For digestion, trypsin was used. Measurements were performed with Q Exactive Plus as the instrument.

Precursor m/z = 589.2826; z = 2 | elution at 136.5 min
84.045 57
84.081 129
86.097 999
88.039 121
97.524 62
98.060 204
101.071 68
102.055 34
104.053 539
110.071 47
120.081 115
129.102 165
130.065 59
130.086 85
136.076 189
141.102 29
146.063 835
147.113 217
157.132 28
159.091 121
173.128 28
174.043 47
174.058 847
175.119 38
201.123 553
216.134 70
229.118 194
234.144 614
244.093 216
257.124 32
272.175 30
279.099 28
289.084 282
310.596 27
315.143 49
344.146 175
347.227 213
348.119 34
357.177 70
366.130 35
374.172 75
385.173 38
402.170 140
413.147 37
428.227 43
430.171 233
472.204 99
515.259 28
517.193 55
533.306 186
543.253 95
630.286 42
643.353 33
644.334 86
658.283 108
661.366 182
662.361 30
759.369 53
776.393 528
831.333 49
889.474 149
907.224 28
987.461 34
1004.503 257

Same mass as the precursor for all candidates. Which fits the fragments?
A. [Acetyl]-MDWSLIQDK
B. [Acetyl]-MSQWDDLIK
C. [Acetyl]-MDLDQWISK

Chosen: C ([Acetyl]-MDLDQWISK).

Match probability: 99%
Identified fragments:
m/z 147.113: y1+
m/z 234.144: y2+
m/z 347.227: y3+
m/z 533.306: y4+
m/z 661.366: y5+
m/z 776.393: y6+
m/z 889.474: y7+
m/z 1004.503: y8+
m/z 174.058: b1+
m/z 289.084: b2+
m/z 402.170: b3+
m/z 517.193: b4+
m/z 831.333: b6+
m/z 129.102: y1-H2O+
m/z 130.086: y1-NH3+
m/z 216.134: y2-H2O+
m/z 643.353: y5-H2O+
m/z 644.334: y5-NH3+
m/z 759.369: y6-NH3+
m/z 146.063: a1+
m/z 374.172: a3+
m/z 173.128: IS-CO internal
m/z 201.123: IS internal
m/z 229.118: DL internal
m/z 244.093: DQ internal
m/z 315.143: QW internal
m/z 344.146: DLD internal
m/z 357.177: LDQ internal
m/z 428.227: QWI internal
m/z 430.171: DQW internal
m/z 472.204: DLDQ internal
m/z 515.259: QWIS internal
m/z 543.253: LDQW internal
m/z 84.045: immonium Q-NH3
m/z 84.081: immonium K-NH3
m/z 86.097: immonium L/I
m/z 88.039: immonium D
m/z 101.071: immonium Q
m/z 104.053: immonium M
m/z 159.091: immonium W